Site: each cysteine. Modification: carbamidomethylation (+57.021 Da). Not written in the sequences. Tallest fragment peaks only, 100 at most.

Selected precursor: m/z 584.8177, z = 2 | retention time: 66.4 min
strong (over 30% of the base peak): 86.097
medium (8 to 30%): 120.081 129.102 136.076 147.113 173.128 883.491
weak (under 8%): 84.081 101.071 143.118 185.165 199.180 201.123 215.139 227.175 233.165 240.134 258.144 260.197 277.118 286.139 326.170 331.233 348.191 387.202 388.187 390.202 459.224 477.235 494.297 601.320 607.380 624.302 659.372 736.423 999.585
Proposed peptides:
1. GDIFELYALK, 99%
Formula: C56H85N11O16
Calculated monoisotopic mass: 1167.6176 Da
Matched intensity: 79%
Bond coverage: 7 of 9
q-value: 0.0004
Assignments:
ion	m/z
immonium K-NH3	84.08
immonium L/I	86.10
immonium F	120.08
y1-H2O	129.10
immonium Y	136.08
y1	147.11
a3	258.14
y2	260.20
int. FE	277.12
b3	286.14
y3	331.23
int. LYA	348.19
int. IFE	390.20
int. ELYA	477.24
y4	494.30
y5	607.38
y6	736.42
y7	883.49

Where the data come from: Cleaved with trypsin. Instrument | Q Exactive HF.